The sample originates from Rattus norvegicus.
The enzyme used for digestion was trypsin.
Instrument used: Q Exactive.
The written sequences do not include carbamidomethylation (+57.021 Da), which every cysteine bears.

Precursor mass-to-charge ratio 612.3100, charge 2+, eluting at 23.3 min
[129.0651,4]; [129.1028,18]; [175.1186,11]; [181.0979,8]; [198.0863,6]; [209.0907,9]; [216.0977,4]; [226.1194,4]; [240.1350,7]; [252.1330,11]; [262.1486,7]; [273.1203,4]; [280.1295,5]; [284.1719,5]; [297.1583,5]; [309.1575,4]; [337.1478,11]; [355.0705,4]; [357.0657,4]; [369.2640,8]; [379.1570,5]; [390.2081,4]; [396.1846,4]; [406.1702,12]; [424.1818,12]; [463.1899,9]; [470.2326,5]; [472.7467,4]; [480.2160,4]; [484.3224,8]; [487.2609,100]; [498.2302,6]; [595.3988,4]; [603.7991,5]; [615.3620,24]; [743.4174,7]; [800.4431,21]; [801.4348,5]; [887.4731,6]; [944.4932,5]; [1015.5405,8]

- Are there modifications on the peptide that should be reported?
  Yes (cyclisation to pyroglutamate on the N-terminus).

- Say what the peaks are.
  175.1186 y1 +R; 262.1486 y2 +S; 390.2081 y3 +Q; 487.2609 y4 +P; 615.3620 y5 +K; 743.4174 y6 +Q; 800.4431 y7 +G; 887.4731 y8 +S; 944.4932 y9 +G; 472.7467 y9^2; 1015.5405 y10 +A; 209.0907 b2 +(pyro)-QP; 280.1295 b3 +A; 337.1478 b4 +G; 424.1818 b5 +S; 470.2326 y4-NH3; 406.1702 b5-H2O; 463.1899 b6-H2O; 181.0979 a2; 252.1330 a3; 309.1575 a4; 396.1846 a5; 603.7991 p-NH3^2; 129.0651 int(AG); 198.0863 int(QS-H2O); 216.0977 int(QS); 226.1194 int(PQ); 273.1203 int(SGQ); 498.2302 int(PAGSGQ)

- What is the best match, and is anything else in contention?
  (pyro)-QPAGSGQKPQSR
Confidence in the match: high

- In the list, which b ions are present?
  b2, b3, b4 and b5.